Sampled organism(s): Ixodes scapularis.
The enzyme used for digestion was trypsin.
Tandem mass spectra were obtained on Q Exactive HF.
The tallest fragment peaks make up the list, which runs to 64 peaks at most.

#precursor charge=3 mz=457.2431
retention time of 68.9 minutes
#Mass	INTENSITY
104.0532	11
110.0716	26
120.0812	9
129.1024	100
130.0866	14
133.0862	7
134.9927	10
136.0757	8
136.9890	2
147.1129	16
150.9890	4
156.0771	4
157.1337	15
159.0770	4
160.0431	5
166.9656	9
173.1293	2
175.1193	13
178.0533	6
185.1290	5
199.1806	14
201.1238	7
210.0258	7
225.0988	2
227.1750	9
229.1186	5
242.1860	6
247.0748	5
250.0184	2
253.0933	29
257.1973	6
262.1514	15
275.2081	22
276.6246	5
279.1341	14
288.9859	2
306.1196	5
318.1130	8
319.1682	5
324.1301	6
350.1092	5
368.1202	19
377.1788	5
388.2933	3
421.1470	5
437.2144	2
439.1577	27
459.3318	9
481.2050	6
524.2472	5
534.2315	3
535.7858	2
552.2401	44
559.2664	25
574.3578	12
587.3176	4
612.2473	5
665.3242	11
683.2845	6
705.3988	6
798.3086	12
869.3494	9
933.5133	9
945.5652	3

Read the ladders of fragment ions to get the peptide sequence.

The precursor ion at m/z 457.2431 carries charge 3+, so its neutral mass is 1368.707 Da.

Reading the y ions from the C-terminus, with water plus a proton (19.018) as the start:
y1 147.1129: +128.0951 = K
y2 275.2081: +128.0952 = K
y3 388.2933: +113.0852 = L/I
y4 459.3318: +71.0385 = A
y5 574.3578: +115.0260 = D
y6 705.3988: +131.0410 = M
y8 933.5133: +228.1145 = a gap consistent with D + L/I, or E + V
Final y -> MH+: 436.20 = a stretch that the mass alone does not identify

Series: b; read from: N-terminus; start: a proton (1.007):
b2 185.1290: +184.1217 = a gap consistent with A + L/I
b4 437.2144: +252.0854 = a gap consistent with D + H
b5 552.2401: +115.0257 = D
b6 665.3242: +113.0841 = L/I

From these steps alone: [184.1217][252.0854]DLMDALKK. L is written for L/I.

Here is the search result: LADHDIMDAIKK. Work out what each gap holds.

- LA: calculated 184.121, observed 184.1217
- DH: calculated 252.086, observed 252.0854
Peptide mass: 1368.707 Da (calculated).

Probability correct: 99%
Fragment annotation:
- 129.1024: y1-H2O
- 552.2401: b5
- 439.1577: internal ADHD
- 110.0716: H immonium
- 275.2081: y2
- 368.1202: internal DHD
- 147.1129: y1
- 157.1337: a2
- 130.0866: y1-NH3
- 574.3578: y5
- 665.3242: b6
- 104.0532: M immonium
- 459.3318: y4
- 933.5133: y8
- 318.1130: internal MDA
- 257.1973: y2-H2O
- 324.1301: internal ADH
- 705.3988: y6
- 481.2050: internal DHDI
- 185.1290: b2
- 524.2472: a5
- 276.6246: b5++
- 534.2315: b5-H2O
- 388.2933: y3
- 437.2144: b4
- 535.7858: y9++